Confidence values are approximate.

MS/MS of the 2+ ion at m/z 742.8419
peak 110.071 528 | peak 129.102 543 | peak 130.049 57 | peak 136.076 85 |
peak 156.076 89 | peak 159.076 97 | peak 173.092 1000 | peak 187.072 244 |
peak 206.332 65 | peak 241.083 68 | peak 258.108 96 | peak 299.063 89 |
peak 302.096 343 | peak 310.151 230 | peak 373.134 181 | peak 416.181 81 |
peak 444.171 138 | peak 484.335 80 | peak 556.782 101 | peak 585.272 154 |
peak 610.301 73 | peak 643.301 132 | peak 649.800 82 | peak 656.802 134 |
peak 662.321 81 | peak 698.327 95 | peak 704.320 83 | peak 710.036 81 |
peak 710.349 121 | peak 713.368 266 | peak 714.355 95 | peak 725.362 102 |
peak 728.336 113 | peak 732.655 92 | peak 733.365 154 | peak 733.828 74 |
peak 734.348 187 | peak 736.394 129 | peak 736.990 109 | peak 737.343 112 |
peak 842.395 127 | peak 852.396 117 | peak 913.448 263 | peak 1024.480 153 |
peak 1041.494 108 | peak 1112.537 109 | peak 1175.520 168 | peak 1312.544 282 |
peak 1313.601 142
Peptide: GEDAAQAEKFQHPG - 0.99
Modified residues: none
From protein: Caveolae-associated protein 2 (CAVIN2, O95810)
Organism: Homo sapiens
Peaks accounted for: 173.092 (y2 +PG) | 310.151 (y3 +H) | 585.272 (y5 +FQ) | 713.368 (y6 +K) | 842.395 (y7 +E) | 913.448 (y8 +A) | 1041.494 (y9 +Q) | 1112.537 (y10 +A) | 556.782 (y10++) | 649.800 (y12++ +DA) | 187.072 (b2 +GE) | 302.096 (b3 +D) | 373.134 (b4 +A) | 444.171 (b5 +A) | 1175.520 (b11) | 656.802 (b12++ +H) | 1024.480 (y9-NH3) | 159.076 (a2) | 733.828 (prec-H2O++) | 258.108 (DAA internal) | 110.071 (Imm-H)

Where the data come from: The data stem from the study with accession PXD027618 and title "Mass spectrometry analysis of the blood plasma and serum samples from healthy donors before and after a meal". organism=Homo sapiens. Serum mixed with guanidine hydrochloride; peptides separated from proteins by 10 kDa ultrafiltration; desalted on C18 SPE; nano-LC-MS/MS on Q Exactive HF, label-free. Sample details: material: blood serum; clinical group: healthy; extract: endogenous peptides (below 10 kDa ultrafiltrate, C18 desalted). Digestion enzyme: none used. Measurements were performed with Q Exactive HF as the instrument.